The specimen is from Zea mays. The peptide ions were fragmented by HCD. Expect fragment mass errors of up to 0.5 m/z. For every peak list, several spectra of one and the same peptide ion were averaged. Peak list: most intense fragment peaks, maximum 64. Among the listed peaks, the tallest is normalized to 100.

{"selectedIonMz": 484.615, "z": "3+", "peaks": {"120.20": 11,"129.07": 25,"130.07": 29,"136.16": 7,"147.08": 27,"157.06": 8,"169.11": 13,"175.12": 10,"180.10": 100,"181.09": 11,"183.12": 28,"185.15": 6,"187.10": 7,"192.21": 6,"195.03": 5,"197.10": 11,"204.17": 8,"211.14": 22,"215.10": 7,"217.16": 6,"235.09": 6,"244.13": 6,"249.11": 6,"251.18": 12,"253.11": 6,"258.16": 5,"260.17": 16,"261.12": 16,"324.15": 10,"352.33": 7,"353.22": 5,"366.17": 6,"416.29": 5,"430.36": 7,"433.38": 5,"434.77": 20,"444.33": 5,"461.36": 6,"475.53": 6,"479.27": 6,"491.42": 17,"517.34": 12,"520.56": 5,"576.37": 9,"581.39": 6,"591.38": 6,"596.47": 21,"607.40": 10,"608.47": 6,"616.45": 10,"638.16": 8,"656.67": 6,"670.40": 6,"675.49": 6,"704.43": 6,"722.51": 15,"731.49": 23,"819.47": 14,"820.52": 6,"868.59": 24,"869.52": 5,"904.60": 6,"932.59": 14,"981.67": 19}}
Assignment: IM(+15.99)PILHDVSGIIK (confidence 99%)
Modifications: oxidation on M2 | Intensity explained: 34% | Cleavages seen: 10 of 12
Fragment assignments: y1-17 at 130.07; y1 at 147.08; y1-18 at 129.07; y8 at 868.59; y7 at 731.49; y11^2 at 596.47; y8^2 at 434.77; y9 at 981.67; y9^2 at 491.42; y2 at 260.17; y5 at 517.34; y6 at 616.45; y4 at 430.36; y3^2 at 187.10; y8 13C at 869.52